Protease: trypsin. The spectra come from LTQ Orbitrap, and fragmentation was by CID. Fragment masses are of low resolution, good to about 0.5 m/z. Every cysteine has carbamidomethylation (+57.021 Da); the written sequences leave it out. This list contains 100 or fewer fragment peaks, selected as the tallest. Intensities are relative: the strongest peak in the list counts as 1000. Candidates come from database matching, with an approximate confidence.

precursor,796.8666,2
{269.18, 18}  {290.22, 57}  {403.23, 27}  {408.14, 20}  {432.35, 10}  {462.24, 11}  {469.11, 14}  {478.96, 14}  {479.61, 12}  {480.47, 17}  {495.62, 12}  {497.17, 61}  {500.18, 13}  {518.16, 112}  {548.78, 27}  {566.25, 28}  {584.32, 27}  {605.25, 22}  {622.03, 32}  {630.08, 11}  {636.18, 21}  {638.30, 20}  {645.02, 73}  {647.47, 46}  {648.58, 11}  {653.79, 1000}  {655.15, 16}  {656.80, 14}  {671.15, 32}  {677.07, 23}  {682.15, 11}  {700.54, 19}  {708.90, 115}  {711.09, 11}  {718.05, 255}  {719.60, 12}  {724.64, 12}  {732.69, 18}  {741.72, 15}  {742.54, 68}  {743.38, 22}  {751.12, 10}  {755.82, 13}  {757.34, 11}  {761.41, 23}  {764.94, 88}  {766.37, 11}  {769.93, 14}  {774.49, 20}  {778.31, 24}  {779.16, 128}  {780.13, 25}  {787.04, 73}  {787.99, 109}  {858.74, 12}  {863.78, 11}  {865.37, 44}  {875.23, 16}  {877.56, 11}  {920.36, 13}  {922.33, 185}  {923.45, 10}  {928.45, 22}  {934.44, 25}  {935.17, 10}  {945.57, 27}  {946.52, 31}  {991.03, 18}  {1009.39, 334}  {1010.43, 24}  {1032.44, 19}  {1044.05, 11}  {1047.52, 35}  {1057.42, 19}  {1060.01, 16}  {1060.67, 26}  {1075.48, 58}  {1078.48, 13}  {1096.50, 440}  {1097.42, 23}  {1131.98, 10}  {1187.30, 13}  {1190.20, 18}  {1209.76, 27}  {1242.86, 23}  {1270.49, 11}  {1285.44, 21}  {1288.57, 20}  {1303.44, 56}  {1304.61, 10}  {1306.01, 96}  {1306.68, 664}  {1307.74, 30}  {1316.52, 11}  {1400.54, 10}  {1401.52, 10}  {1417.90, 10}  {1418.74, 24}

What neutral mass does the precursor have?
Mass (neutral) 1591.719 Da, computed as (m/z − 1.00728) × 2.

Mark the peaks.
290.22 (y2 +DR), 403.23 (y3 +I), 518.16 (y4 +D), 647.47 (y5 +E), 865.37 (y7 +M[+15.9949]A), 922.33 (y8 +G), 1009.39 (y9 +S), 1096.50 (y10 +S), 548.78 (y10 2+), 605.25 (y11 2+ +L), 1306.68 (y12 +P), 653.79 (y12 2+), 761.41 (y14 2+ +SQ), 497.17 (b5), 584.32 (b6 +S), 671.15 (b7 +S), 946.52 (b10 +GM[+15.9949]A), 1075.48 (b11 +E), 1303.44 (b13 +DI), 1418.74 (b14 +D), 1288.57 (y12-H2O), 708.90 (y13-H2O 2+), 566.25 (b6-H2O), 928.45 (b10-H2O), 1285.44 (b13-H2O), 1047.52 (a11), 718.05 (y13 2+ or y6), 787.99 (precursor-H2O 2+), 648.58 (y5 isotope), 923.45 (y8 isotope), 1010.43 (y9 isotope), 1097.42 (y10 isotope), 1304.61 (b13 isotope), 1307.74 (y12 isotope)

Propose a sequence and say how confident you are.
1) ASQPLSSGM[+15.9949]AEDIDR (prob. 99%)

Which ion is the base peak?
mz=653.79; ion=y12 2+; description=the last 12 residues (PLSSGMAEDIDR), charge 2+